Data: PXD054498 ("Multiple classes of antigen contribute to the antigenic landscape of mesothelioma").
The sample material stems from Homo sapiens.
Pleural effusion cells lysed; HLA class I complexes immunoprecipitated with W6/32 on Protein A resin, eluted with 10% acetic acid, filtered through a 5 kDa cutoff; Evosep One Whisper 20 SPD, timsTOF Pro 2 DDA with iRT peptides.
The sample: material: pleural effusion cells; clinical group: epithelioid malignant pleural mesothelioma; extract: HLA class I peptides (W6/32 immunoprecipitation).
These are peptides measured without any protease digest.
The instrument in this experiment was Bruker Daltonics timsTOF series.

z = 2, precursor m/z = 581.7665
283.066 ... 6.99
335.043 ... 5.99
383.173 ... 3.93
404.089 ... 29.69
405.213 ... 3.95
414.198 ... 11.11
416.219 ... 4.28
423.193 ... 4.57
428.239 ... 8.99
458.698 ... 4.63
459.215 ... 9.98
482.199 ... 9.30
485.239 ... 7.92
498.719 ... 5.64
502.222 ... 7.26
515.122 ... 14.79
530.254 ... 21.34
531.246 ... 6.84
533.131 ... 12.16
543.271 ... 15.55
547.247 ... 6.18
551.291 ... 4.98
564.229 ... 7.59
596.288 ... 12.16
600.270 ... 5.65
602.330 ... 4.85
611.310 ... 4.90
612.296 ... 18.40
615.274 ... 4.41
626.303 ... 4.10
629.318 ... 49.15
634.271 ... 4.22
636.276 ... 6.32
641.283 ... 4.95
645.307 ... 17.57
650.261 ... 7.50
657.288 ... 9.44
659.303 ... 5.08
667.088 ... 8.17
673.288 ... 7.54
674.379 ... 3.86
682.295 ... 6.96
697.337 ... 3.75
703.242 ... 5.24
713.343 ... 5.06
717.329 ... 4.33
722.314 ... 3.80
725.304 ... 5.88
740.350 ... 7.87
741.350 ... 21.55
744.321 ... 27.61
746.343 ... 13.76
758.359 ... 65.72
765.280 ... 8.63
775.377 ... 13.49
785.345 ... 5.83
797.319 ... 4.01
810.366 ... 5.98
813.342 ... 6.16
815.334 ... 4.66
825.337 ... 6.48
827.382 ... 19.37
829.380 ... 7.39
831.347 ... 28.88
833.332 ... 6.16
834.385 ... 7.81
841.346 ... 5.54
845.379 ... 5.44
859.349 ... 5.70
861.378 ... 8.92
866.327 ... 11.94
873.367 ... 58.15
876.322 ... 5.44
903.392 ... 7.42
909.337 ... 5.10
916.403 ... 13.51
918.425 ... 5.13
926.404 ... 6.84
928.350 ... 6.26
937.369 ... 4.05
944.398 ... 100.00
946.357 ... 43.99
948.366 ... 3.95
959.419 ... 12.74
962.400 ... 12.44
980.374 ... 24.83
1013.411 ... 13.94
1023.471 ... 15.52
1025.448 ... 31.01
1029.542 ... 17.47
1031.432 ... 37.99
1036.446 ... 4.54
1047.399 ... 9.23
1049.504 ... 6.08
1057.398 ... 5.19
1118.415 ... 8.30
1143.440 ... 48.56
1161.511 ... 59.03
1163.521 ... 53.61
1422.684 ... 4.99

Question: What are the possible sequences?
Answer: AEQRDGSEASL (0.99)

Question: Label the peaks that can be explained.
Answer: 485.239 [b4], 600.270 [b5], 657.288 [b6], 744.321 [b7], 834.385 [y8], 845.379 [a8], 873.367 [b8], 916.403 [a9], 944.398 [b9], 1013.411 [b10-H2O], 1031.432 [b10]